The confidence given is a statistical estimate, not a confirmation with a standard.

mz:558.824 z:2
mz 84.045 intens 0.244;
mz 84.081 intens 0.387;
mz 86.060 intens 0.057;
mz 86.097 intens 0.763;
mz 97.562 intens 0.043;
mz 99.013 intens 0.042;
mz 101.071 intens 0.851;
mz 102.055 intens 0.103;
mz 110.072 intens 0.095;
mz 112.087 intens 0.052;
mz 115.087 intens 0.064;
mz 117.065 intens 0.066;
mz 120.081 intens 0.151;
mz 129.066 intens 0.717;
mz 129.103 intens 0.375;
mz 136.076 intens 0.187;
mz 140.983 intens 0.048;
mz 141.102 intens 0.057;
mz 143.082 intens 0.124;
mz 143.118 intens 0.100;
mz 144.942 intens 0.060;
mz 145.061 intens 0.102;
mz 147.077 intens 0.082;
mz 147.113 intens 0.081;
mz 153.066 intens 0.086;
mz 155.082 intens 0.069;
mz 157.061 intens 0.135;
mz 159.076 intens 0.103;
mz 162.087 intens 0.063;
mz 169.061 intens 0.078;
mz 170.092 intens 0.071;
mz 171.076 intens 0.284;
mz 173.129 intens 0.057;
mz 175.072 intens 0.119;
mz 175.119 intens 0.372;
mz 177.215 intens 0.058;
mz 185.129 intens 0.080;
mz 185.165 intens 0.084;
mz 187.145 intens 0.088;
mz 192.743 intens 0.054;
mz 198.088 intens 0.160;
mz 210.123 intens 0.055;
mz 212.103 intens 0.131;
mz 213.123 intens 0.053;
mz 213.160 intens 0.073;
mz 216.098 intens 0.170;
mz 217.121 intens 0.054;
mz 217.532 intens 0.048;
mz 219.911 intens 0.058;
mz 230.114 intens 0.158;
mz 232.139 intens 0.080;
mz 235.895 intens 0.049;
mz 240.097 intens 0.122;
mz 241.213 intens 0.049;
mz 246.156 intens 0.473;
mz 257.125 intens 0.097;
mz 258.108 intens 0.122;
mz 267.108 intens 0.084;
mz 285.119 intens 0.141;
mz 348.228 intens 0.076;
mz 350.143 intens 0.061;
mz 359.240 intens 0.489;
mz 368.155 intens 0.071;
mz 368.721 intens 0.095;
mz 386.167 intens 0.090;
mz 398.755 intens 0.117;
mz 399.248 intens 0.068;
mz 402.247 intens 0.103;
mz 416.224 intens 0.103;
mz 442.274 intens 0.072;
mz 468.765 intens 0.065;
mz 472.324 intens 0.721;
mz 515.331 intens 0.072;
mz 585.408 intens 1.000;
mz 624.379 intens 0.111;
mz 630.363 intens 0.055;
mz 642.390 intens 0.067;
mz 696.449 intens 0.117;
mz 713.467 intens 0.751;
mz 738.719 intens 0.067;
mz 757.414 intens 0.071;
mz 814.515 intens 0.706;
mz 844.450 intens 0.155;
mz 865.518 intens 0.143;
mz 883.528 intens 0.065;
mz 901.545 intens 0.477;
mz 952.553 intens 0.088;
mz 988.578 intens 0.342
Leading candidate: GASSTQLLIAR, 99%
PTMs: none | Formula: C47H85N15O16 | Monoisotopic mass: 1115.6299 Da | Intensity explained: 63% | Cleavages seen: 9 of 10 | Protein: EDD domain protein, DegV family (ANACAC_00156, B0M9I8) | Residues: 118-128 | Taxon: Anaerostipes caccae | Order not fixed by the main ion series: G1-A2
Identified fragments: 585.408 [y5], 101.071 [a2], 86.097 [immonium L/I], 713.467 [y6], 472.324 [y4], 129.066 [b2], 814.515 [y7], 359.240 [y3], 901.545 [y8], 246.156 [y2], 175.119 [y1], 988.578 [y9], 84.045 [immonium Q-NH3], 216.098 [b3], 198.088 [b3-H2O], 230.114 [TQ internal], 285.119 [b4-H2O], 157.061 [SS-H2O internal], 212.103 [TQ-H2O internal], 175.072 [SS internal], 398.755 [y7-H2O^2], 159.076 [AS internal], 386.167 [b5-H2O], 147.077 [SS-CO internal], 185.129 [IA internal], 442.274 [y8-H2O^2], 399.248 [y7-NH3^2], 883.528 [y8-H2O], 112.087 [immonium R-NH3]

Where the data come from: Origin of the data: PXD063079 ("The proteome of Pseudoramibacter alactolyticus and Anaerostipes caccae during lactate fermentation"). Species in the dataset: Anaerostipes caccae and Pseudoramibacter alactolyticus. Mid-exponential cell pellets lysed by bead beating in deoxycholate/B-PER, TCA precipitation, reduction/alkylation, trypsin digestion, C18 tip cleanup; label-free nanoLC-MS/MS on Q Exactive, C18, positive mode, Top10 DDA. Experimental condition: material: cells; time: mid-exponential phase. Proteins were proteolysed with trypsin. Which instrument and fragmentation? Q Exactive and HCD.